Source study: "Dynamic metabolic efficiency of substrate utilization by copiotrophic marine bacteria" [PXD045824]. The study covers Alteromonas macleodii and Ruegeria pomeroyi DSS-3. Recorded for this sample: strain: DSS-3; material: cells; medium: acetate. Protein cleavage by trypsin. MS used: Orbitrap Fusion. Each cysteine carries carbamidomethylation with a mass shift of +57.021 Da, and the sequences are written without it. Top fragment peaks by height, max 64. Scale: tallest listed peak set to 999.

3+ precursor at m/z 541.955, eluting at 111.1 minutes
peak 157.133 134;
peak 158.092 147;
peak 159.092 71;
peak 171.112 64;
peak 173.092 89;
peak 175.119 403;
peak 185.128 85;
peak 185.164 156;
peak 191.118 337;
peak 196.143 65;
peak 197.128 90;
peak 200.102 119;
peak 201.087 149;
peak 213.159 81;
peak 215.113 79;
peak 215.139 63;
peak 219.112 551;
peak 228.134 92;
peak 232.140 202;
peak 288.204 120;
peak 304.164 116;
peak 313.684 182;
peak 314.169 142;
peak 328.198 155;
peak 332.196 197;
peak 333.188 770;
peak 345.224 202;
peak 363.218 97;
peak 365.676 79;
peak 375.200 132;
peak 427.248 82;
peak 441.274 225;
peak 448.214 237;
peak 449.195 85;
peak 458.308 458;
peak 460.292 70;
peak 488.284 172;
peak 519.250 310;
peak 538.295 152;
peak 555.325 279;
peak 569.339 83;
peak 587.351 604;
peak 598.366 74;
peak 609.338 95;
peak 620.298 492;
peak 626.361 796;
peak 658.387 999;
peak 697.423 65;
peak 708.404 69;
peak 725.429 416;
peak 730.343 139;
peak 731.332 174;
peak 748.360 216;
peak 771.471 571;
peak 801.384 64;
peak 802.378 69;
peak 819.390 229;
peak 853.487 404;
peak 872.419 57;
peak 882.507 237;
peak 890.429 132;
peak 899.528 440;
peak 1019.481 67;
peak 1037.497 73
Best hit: FALVGVFAAQTADGTR - 0.99
Chemical formula: C73H114N20O22 | Theoretical neutral mass: 1622.8417 Da | Matched intensity: 47% | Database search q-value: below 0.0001 | Protein's organism: Ruegeria pomeroyi
Peaks accounted for: 157.13 is AL-CO internal | 158.09 is y1-NH3 | 173.09 is TA internal | 175.12 is y1 | 185.13 is AL internal | 185.16 is LV-CO internal | 191.12 is a2 | 200.10 is AQ internal | 213.16 is LV internal | 219.11 is b2 | 304.16 is GVF internal | 332.20 is b3 | 333.19 is y3 | 365.68 is y7-H2O 2+ | 375.20 is GVFA internal | 448.21 is y4 | 460.29 is a5 | 488.28 is b5 | 519.25 is y5 | 569.34 is b6-H2O | 587.35 is b6 | 620.30 is y6 | 730.34 is y7-H2O | 731.33 is y7-NH3 | 748.36 is y7 | 801.38 is y8-H2O | 819.39 is y8 | 872.42 is y9-H2O | 890.43 is y9 | 1019.48 is y10-H2O | 1037.50 is y10
Likely interfering peptide: KGAALNAVQIAELLGR, charge 3, m/z 541.99; its peaks: 232.14 is y2 | 328.20 is b4 | 345.22 is y3 | 458.31 is y4 | 555.33 is b6 | 626.36 is b7 | 658.39 is y6 | 725.43 is b8 | 771.47 is y7 | 853.49 is b9 | 899.53 is y8